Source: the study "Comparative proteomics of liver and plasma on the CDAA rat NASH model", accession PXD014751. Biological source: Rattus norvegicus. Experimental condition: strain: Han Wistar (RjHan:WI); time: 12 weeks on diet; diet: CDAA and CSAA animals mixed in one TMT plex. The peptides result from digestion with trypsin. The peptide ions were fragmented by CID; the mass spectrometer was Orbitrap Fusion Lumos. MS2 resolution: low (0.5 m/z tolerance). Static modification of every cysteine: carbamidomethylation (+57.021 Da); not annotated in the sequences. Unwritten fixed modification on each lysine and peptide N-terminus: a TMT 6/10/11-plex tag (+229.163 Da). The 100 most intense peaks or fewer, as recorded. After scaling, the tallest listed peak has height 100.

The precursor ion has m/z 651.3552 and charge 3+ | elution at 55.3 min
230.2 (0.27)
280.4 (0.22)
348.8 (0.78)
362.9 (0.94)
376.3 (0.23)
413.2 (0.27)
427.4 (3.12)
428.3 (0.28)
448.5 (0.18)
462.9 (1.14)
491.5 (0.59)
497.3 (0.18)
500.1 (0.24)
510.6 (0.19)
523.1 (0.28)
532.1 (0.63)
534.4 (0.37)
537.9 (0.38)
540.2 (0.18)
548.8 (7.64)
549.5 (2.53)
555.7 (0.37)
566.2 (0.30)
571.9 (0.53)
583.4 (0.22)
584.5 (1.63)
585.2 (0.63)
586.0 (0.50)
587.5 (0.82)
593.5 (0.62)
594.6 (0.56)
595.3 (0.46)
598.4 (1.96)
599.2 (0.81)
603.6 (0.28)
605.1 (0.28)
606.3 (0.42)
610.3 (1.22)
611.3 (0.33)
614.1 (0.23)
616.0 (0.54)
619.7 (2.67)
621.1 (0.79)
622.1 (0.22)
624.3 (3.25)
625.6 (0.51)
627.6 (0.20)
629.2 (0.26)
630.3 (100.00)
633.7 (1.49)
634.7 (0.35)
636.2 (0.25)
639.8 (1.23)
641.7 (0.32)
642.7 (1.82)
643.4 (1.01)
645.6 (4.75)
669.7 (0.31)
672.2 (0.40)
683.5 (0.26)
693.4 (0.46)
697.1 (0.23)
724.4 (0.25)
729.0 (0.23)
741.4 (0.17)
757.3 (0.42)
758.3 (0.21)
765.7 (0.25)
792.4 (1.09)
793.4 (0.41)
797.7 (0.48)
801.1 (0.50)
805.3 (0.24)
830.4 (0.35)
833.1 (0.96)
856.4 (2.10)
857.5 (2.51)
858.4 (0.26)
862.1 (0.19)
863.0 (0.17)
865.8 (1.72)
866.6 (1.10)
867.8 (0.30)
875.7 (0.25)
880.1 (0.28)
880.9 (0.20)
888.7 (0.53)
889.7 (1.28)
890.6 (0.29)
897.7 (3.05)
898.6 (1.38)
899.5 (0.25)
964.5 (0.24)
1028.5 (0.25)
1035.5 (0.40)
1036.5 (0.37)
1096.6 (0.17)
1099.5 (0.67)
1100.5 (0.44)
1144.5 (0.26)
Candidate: KHEAGDVM(+15.99)GGHAIR
Confidence: more likely than not, 80%
Peaks accounted for: 427.4 -> b3^2, 548.8 -> b6^2, 645.6 -> p-H2O^3, 856.4 -> y8